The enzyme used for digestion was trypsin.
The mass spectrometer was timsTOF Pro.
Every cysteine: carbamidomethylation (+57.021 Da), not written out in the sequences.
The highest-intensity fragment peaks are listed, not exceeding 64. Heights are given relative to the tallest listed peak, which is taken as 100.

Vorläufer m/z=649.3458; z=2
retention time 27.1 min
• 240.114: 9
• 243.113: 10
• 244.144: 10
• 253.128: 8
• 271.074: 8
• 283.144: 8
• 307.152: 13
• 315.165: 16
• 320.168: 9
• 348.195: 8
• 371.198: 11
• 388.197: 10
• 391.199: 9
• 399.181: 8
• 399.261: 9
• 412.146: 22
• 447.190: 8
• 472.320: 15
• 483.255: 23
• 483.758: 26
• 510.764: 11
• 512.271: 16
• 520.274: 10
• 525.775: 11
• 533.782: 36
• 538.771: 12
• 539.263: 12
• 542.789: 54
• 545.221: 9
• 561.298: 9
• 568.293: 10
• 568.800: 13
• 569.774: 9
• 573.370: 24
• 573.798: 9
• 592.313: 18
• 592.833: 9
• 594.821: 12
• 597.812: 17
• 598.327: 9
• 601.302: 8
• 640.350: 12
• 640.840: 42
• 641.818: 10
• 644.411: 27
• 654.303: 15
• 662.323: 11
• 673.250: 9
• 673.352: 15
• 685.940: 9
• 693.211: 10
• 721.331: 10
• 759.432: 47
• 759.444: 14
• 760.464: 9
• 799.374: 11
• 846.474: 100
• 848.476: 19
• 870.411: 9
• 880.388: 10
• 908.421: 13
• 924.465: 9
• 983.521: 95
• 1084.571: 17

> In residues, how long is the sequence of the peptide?
Residues: 12.

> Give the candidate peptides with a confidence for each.
NVTHSDATAILR 99%

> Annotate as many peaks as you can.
{"472.320": "y4", "573.370": "y5", "644.411": "y6", "759.432": "y7", "846.474": "y8", "983.521": "y9", "1084.571": "y10", "542.789": "y10²⁺", "315.165": "b3", "483.255": "y9-H2O²⁺", "533.782": "y10-H2O²⁺", "399.261": "internal TAIL", "483.758": "y9-H2O²⁺ M+1"}

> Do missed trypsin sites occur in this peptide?
No site was missed.

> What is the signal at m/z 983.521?
Peak at m/z 983.521, assigned y9: the last 9 residues (HSDATAILR), charge 1+.

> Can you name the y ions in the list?
y4, y5, y6, y7, y8, y9 and y10.